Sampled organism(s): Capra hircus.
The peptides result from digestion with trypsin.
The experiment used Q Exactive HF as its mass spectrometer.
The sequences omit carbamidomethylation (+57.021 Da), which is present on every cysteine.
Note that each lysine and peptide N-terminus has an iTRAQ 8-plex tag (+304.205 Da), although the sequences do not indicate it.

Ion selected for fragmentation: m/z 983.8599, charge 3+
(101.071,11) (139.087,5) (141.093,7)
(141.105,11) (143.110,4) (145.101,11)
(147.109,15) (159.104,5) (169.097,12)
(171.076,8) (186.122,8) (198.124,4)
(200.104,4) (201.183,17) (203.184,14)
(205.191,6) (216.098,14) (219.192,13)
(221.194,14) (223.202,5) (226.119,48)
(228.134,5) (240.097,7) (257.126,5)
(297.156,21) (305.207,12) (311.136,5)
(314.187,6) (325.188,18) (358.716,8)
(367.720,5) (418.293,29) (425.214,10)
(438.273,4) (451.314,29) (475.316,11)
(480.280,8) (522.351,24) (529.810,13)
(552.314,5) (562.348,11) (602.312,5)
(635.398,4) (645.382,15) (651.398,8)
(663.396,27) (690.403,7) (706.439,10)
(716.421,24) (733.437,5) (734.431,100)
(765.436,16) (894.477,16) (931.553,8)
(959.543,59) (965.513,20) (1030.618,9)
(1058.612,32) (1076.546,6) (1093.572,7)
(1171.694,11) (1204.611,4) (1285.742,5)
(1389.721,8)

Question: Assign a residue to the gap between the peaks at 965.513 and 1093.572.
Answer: The peaks are 128.059 apart, matching glutamine (Q) with residue mass 128.059.

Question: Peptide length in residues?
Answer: 23 residues.

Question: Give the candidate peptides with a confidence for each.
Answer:
- LGSTAPQVLNTSSPAQQAENEAK: 99%

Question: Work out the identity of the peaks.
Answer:
b5 734.43
b7 959.54
internal PQ 226.12
b8 1058.61
b1 418.29
y1 451.31
b4 663.40
b5-H2O 716.42
y2 522.35
internal APQ 297.16
y6 965.51
internal PQV 325.19
y5 894.48
y4 765.44
b4-H2O 645.38
internal NT 216.10
internal AP 169.10
imm. Q 101.07
b9 1171.69
b2 475.32
b3 562.35
internal PAQQ 425.21
a5 706.44
a8 1030.62
y3 651.40
y10 1389.72
a7 931.55
y7 1093.57
y7-NH3 1076.55
internal QV 228.13
internal PQVLN 552.31
b10 1285.74
y8-H2O++ 602.31
internal AQ 200.10
a4 635.40
y8-NH3 1204.61
internal PQ-CO 198.12

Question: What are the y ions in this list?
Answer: y1, y2, y3, y4, y5, y6, y7 and y10.

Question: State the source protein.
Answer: NSFL1 cofactor p47 (A0A8C2P007), residues 299 to 321 (not unique: other genes encoding it, 3).

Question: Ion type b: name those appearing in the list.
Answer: b1, b2, b3, b4, b5, b7, b8, b9 and b10.

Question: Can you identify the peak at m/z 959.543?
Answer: m/z: 959.543 | Ion: b7 | Description: the first 7 residues (LGSTAPQ), charge 1+